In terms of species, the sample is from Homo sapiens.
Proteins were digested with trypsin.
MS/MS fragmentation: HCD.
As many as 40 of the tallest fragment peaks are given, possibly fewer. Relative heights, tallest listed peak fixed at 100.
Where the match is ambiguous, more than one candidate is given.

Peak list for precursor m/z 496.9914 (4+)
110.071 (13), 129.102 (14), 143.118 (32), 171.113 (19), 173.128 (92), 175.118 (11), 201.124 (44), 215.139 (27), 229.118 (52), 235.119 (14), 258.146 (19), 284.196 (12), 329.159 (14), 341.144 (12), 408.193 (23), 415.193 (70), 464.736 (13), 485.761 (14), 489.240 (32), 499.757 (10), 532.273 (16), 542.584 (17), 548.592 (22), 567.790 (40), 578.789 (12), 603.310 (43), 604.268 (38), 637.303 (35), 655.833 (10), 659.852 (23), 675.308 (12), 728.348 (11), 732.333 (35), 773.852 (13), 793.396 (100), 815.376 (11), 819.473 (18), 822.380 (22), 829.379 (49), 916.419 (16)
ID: VEIPHLDGHASPGADGQER (99%)
PTMs: none | Monoisotopic mass: 1983.9399 Da | Taxon: Homo sapiens
Labelled peaks:
- imm. H, 110.071
- y1, 175.118
- a2, 201.124
- b2, 229.118
- int. PH, 235.119
- int. PGAD, 341.144
- y8^2+, 415.193
- y4, 489.240
- b9^2+, 499.757
- y16^3+, 548.592
- b11^2+, 578.789
- y5, 604.268
- b13^2+, 655.833
- y6, 675.308
- y7, 732.333
- y15^2+, 773.852
- y16^2+, 822.380
- y8, 829.379
- y9, 916.419